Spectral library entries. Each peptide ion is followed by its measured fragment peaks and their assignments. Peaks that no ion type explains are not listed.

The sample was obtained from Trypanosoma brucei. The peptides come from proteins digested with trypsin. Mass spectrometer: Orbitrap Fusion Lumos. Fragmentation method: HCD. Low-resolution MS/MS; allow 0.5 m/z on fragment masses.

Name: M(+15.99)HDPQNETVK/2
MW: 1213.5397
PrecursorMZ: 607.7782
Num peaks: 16
129.10 70 y1-H2O
147.15 25 y1
228.14 12 y2-H2O
246.16 13 y2
267.11 9 b2-H2O
285.11 43 b2
347.25 10 y3
400.15 42 b3
401.10 9 b3 iso1
479.30 11 b4-H2O
590.29 26 y5
815.48 100 y7
816.48 39 y7 iso1
930.49 44 y8
931.48 26 y8 iso1
951.43 10 b8-H2O
Match confidence: 98%

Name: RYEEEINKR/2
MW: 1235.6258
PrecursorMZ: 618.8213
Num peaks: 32
129.17 25 a1
157.10 16 y1-H2O
175.10 100 y1
286.22 9 y2-NH3
320.24 5 b2
400.24 11 y3-NH3
432.29 5 b3-NH3
449.25 15 b3
530.36 17 y4
540.93 9 y8++
578.36 13 b4
659.44 14 y5
679.40 6 a5
690.36 11 b5-NH3
707.38 29 b5
708.34 10 b5 iso1
788.58 17 y6
789.51 7 y6 iso1
792.44 8 a6
803.39 5 b6-NH3
820.49 11 b6
821.44 5 b6 iso1
917.53 21 y7
918.49 10 y7 iso1
934.51 20 b7
935.54 12 b7 iso1
1045.60 17 b8-NH3
1046.60 9 b8-NH3 iso1
1062.65 57 b8
1063.63 36 b8 iso1
1080.62 32 y8
1081.59 20 y8 iso1
Match confidence: 99%